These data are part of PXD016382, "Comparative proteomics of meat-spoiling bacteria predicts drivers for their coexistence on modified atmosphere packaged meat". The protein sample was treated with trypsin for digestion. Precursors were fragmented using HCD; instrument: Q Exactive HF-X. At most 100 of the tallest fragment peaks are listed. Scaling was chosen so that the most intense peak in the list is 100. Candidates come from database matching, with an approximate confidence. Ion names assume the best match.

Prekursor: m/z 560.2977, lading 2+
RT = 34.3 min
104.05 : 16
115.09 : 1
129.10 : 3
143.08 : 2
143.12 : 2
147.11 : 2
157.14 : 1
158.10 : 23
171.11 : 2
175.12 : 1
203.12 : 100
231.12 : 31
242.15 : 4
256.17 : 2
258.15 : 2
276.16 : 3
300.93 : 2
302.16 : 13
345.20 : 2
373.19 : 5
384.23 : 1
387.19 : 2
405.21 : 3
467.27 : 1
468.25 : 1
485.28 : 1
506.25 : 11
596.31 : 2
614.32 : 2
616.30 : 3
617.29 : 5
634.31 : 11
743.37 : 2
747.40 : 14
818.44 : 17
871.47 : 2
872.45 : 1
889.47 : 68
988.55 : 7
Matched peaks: 104.05 imm M | 115.09 AA-CO internal | 129.10 y1-H2O | 143.08 AA internal | 143.12 VA-CO internal | 147.11 y1 | 171.11 VA internal | 203.12 a2 | 231.12 b2 | 242.15 IQ internal | 256.17 AAI internal | 258.15 y2-H2O | 276.16 y2 | 302.16 b3 | 345.20 a4 | 373.19 b4 | 384.23 AAIQ internal | 387.19 y3-H2O | 405.21 y3 | 506.25 y4 | 616.30 y5-H2O | 617.29 y5-NH3 | 634.31 y5 | 747.40 y6 | 818.44 y7 | 871.47 y8-H2O | 872.45 y8-NH3 | 889.47 y8 | 988.55 y9
Putative peptide: MVAAIQTEEK - confident
Calculated monoisotopic mass: 1118.5642 Da
Explained intensity: 90%
Backbone bonds with an ion: 9 of 9
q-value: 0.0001
Organism: Carnobacterium maltaromaticum
Observed mass: 1118.581 Da